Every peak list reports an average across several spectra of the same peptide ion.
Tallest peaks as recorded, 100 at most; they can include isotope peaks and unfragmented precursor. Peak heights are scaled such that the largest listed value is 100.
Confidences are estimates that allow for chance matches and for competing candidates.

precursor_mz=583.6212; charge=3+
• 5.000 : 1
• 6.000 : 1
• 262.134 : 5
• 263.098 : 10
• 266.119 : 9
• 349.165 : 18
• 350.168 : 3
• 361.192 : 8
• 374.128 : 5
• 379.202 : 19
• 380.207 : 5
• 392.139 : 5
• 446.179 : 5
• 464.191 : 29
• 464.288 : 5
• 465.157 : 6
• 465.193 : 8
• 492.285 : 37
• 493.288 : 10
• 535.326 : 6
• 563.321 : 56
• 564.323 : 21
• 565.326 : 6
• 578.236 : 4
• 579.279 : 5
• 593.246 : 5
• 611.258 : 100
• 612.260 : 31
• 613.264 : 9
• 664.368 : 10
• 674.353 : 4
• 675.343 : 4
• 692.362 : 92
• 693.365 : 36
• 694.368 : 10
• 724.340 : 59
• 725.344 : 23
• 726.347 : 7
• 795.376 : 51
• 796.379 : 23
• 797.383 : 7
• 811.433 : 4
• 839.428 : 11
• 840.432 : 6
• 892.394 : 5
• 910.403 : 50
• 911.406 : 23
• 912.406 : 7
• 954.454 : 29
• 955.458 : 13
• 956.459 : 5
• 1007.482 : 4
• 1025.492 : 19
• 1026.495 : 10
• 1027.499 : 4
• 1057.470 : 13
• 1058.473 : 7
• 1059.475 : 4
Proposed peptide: HQLLAEFDALFDSDK (prob. 0.99)
Modifications: none
Bond coverage: 12 of 14
Organism: Zea mays
Residues whose order the peaks leave open: H1-Q2, D14-K15
Peaks accounted for: 262.134: y2+ | 263.098: int FD | 266.119: b2+ | 349.165: y3+ | 350.168: y3+ isotope | 361.192: b3-H2O+ | 374.128: int EFD-H2O | 379.202: b3+ | 380.207: b3+ isotope | 392.139: int EFD | 446.179: y4-H2O+ | 464.191: y4+ | 464.288: a4+ | 465.157: int FDSD | 465.193: y4+ isotope | 492.285: b4+ | 493.288: b4+ isotope | 535.326: a5+ | 563.321: b5+ | 564.323: b5+ isotope | 565.326: b5+ 2nd isotope | 593.246: y5-H2O+ | 611.258: y5+ | 612.260: y5+ isotope | 613.264: y5+ 2nd isotope | 664.368: a6+ | 674.353: b6-H2O+ | 692.362: b6+ | 693.365: b6+ isotope | 694.368: b6+ 2nd isotope | 724.340: y6+ | 725.344: y6+ isotope | 726.347: y6+ 2nd isotope | 795.376: y7+ | 796.379: y7+ isotope | 797.383: y7+ 2nd isotope | 811.433: a7+ | 839.428: b7+ | 840.432: b7+ isotope | 892.394: y8-H2O+ | 910.403: y8+ | 911.406: y8+ isotope | 912.406: y8+ 2nd isotope | 954.454: b8+ | 955.458: b8+ isotope | 956.459: b8+ 2nd isotope | 1007.482: b9-H2O+ | 1025.492: b9+ | 1026.495: b9+ isotope | 1027.499: b9+ 2nd isotope | 1057.470: y9+ | 1058.473: y9+ isotope | 1059.475: y9+ 2nd isotope

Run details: Origin (species): Zea mays. Peptide fragmentation: CID.